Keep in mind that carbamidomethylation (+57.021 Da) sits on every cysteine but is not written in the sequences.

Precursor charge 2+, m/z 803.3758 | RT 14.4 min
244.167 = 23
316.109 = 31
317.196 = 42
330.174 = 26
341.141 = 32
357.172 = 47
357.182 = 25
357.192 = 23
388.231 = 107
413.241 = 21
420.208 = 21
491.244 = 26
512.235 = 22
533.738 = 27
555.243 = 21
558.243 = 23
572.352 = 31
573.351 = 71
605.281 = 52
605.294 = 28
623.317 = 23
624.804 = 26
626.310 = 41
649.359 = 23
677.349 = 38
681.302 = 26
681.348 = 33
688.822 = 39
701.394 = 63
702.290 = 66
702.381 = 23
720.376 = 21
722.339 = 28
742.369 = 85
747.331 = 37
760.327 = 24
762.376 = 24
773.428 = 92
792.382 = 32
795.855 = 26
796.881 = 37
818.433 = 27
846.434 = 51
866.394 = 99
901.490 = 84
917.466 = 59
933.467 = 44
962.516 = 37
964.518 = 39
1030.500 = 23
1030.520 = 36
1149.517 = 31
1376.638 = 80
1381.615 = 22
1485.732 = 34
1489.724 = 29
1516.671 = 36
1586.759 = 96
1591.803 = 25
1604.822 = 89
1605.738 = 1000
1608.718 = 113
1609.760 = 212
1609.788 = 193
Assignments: 341.14 -> b3-NH3; 420.21 -> y4; 491.24 -> y5; 558.24 -> b5; 605.29 -> y6; 624.80 -> y12²⁺; 760.33 -> b7; 846.43 -> y8; 917.47 -> y9; 1030.50 -> y10-H2O
Assignment: LN(+0.98)EAEMAQLNADASK (75%); else none of these (25%)
Measured neutral mass: 1604.737 Da

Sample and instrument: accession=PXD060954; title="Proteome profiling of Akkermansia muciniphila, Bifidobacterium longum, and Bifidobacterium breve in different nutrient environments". Sample: Akkermansia muciniphila ATCC BAA-835. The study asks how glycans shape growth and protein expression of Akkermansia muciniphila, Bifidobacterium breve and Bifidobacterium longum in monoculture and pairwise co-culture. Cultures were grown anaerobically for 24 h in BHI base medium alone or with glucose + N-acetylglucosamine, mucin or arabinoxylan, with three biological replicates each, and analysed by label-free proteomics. Experimental condition: strain: ATCC BAA-835; treatment: monoculture; medium: BHI base medium; material: cell pellet; time: 24 h. Digestion: trypsin. MS/MS acquired on timsTOF Pro.